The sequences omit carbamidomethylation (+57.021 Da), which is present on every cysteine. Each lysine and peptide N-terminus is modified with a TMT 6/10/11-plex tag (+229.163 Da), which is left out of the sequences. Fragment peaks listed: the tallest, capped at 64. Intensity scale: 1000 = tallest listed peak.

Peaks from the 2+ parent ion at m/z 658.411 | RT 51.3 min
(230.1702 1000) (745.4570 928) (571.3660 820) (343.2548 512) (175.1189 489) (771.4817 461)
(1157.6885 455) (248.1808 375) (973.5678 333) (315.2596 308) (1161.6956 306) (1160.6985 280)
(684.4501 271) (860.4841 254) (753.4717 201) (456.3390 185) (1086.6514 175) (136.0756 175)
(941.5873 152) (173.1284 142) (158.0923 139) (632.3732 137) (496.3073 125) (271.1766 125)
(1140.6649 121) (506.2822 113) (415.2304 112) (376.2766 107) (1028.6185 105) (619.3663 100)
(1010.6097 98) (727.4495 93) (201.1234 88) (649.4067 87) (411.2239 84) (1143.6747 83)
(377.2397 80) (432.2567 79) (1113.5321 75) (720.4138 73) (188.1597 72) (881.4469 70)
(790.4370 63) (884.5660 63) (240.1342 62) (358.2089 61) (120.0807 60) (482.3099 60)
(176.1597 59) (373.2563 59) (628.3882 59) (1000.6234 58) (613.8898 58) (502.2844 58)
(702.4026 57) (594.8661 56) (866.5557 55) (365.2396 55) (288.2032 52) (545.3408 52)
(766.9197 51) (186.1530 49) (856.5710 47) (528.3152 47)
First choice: LIDISIGSLR [very high, 99%]
Modified residues: only the fixed ones
Chemical formula: C56[13C]4H107N14[15N]O17
Bonds covered: 9 of 9
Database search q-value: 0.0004
Protein's organism: Rattus norvegicus
Marked peaks: {"158.0923": "y1-NH3", "173.1284": "internal IS-CO", "175.1189": "y1", "201.1234": "internal IS", "230.1702": "tag ion", "271.1766": "y2-NH3", "288.2032": "y2", "315.2596": "a1", "343.2548": "b1", "358.2089": "y3-NH3", "415.2304": "y4-NH3", "432.2567": "y4", "456.3390": "b2", "528.3152": "y5-NH3", "545.3408": "y5", "571.3660": "b3", "632.3732": "y6", "649.4067": "p-H2O^2", "684.4501": "b4", "727.4495": "y7-H2O", "745.4570": "y7", "753.4717": "b5-H2O", "771.4817": "b5", "856.5710": "a6", "860.4841": "y8", "866.5557": "b6-H2O", "884.5660": "b6", "941.5873": "b7", "973.5678": "y9", "1000.6234": "a8", "1010.6097": "b8-H2O", "1028.6185": "b8"}

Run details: The sample originates from Rattus norvegicus. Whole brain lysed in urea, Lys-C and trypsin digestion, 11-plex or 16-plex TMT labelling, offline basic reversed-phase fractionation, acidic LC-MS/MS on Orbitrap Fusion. Sample details: material: whole brain. Digestion was done with trypsin. How were the spectra acquired? On Orbitrap Fusion, using HCD.